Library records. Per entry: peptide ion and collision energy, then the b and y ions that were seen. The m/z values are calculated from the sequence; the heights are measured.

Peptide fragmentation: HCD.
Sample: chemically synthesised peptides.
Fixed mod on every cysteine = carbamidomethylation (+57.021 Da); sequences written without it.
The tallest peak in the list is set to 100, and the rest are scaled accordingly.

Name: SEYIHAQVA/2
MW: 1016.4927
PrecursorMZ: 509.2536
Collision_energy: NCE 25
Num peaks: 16
189.123 31 y2
217.082 70 b2
315.648 1 b5(2+)
380.145 11 b3
388.219 1 y4
415.196 44 b7(2+)
464.730 21 b8(2+)
493.229 2 b4
525.278 12 y5
630.288 12 b5
638.362 14 y6
701.325 12 b6
801.425 75 y7
829.384 100 b7
928.452 18 b8
930.468 3 y8

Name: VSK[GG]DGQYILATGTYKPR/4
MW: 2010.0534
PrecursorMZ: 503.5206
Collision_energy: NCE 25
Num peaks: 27
187.108 3 b2
272.172 2 y2
336.194 2 y9(3+)
361.203 2 y6(2+)
365.180 2 b6(2+)
373.889 2 y10(3+)
400.267 2 y3
411.727 13 y7(2+)
446.712 4 b7(2+)
447.246 29 y8(2+)
503.788 100 y9(2+)
544.273 2 b4
560.330 28 y10(2+)
563.330 3 y4
601.294 1 b5
608.992 6 y15(3+)
638.002 11 y16(3+)
641.861 18 y11(2+)
664.378 2 y5
721.399 7 y6
729.353 11 b6
734.401 1 y13(2+)
791.915 3 y14(2+)
822.447 8 y7
892.416 16 b7
1005.500 3 b8
1006.568 3 y9

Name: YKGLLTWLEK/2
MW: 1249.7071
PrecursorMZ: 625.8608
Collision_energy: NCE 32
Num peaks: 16
147.113 21 y1
276.155 17 y2
292.166 34 b2
349.187 5 b3
389.239 17 y3
462.271 5 b4
544.329 41 y9(2+)
575.319 14 y4
676.366 22 y5
789.451 26 y6
862.482 6 b7
902.535 8 y7
959.556 100 y8
975.566 6 b8
1087.651 4 y9
1104.609 4 b9

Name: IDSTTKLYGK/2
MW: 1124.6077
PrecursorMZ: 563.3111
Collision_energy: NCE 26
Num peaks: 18
147.113 7 y1
204.134 18 y2
229.118 42 b2
316.150 8 b3
367.198 13 y3
405.740 1 y7(2+)
449.256 100 y8(2+)
480.282 9 y4
506.769 65 y9(2+)
608.377 9 y5
646.341 6 b6
709.424 17 y6
759.425 8 b7
810.472 15 y7
897.504 69 y8
922.488 12 b8
979.509 5 b9
1012.531 46 y9

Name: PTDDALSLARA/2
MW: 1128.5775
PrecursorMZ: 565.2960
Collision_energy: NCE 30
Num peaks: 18
199.108 55 b2
246.156 6 y2
314.135 28 b3
317.193 13 y3
429.162 40 b4
430.277 18 y4
500.199 28 b5
516.770 2 y10(2+)
517.309 83 y5
520.772 14 b10(2+)
613.283 11 b6
630.393 61 y6
700.315 2 b7
701.430 48 y7
813.399 3 b8
816.457 37 y8
931.484 100 y9
1032.532 87 y10

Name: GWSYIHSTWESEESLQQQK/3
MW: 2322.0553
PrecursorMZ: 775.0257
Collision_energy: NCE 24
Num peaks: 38
147.113 45 y1
244.108 68 b2
275.171 20 y2
322.690 7 y5(2+)
331.140 11 b3
403.230 29 y3
430.727 7 y7(2+)
531.289 61 y4
538.765 13 y9(2+)
559.756 15 b9(2+)
624.278 20 b10(2+)
644.373 42 y5
667.794 5 b11(2+)
696.326 5 y11(2+)
731.405 100 y6
732.315 13 b12(2+)
744.346 10 b6
796.836 17 b13(2+)
840.352 16 b14(2+)
858.895 14 y14(2+)
860.447 85 y7
915.437 8 y15(2+)
932.426 18 b8
960.924 8 b16(2+)
989.490 30 y8
996.969 19 y16(2+)
1040.484 82 y17(2+)
1076.522 62 y9
1088.982 8 b18(2+)
1118.505 31 b9
1205.564 17 y10
1247.548 37 b10
1334.580 10 b11
1463.623 12 b12
1492.691 5 y12
1579.724 5 y13
1592.665 5 b13
1679.697 5 b14

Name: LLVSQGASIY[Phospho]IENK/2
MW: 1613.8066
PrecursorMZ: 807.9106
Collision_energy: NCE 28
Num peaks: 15
147.113 23 y1
227.175 100 b2
261.156 24 y2
326.244 20 b3
503.282 10 y4
601.776 9 y10(2+)
645.292 8 y11(2+)
694.826 7 y12(2+)
746.312 30 y5
859.396 19 y6
946.428 51 y7
1017.465 16 y8
1074.487 91 y9
1289.577 62 y11
1388.646 24 y12

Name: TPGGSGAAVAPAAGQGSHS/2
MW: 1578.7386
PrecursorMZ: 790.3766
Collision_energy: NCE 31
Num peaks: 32
199.108 11 b2
243.109 17 y2
256.129 6 b3
313.151 10 b4
330.141 7 y3
387.162 14 y4
400.183 10 b5
406.188 1 y9(2+)
457.204 5 b6
515.221 3 y5
528.241 16 b7
572.242 21 y6
599.278 23 b8
643.279 17 y7
698.347 25 b9
714.317 7 y8
737.855 5 b18(2+)
739.853 27 y18(2+)
769.384 20 b10
811.369 100 y9
882.406 65 y10
937.474 2 b12
981.475 26 y11
1008.511 2 b13
1052.512 22 y12
1123.549 6 y13
1180.571 11 y14
1193.591 1 b15
1267.603 5 y15
1324.624 3 y16
1337.644 2 b17
1381.646 8 y17

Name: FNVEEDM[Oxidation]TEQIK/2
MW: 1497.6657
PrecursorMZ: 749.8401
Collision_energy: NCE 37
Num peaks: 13
147.113 10 y1
260.197 8 y2
262.119 100 b2
361.187 8 b3
388.255 10 y3
517.298 10 y4
618.346 9 y5
734.299 1 b6
765.381 6 y6
880.408 7 y7
1009.451 8 y8
1138.493 8 y9
1237.562 3 y10